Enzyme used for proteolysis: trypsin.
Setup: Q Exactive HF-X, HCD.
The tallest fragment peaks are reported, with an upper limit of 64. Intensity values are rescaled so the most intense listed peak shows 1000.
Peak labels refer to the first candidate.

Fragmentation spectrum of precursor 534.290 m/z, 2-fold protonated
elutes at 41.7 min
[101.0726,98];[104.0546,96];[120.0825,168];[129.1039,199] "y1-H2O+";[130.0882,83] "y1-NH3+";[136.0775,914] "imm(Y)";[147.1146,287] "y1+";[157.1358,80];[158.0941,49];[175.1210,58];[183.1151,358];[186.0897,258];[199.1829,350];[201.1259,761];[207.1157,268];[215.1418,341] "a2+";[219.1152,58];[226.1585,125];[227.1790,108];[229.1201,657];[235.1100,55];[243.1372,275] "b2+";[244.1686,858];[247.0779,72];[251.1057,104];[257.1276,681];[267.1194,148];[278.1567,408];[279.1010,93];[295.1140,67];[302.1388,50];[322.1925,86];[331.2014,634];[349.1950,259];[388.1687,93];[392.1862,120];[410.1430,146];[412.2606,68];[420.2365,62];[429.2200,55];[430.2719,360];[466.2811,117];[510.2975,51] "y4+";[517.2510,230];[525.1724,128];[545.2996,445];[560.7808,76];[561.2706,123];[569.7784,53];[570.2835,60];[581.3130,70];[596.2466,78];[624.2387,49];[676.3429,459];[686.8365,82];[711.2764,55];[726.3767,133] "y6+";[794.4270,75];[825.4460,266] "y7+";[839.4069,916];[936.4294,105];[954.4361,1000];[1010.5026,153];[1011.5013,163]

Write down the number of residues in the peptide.
Residues: 9.

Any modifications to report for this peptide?
No.

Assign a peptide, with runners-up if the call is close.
{"LEVSESYLK": "99%"}
Probable co-eluting peptide: IDYMDVSPK (2+), giving b2+ 229.1201, y2+ 244.1686, y3+ 331.2014, b3+ 392.1862, y4+ 430.2719, y5+ 545.2996, y6+ 676.3429, y7+ 839.4069, y8+ 954.4361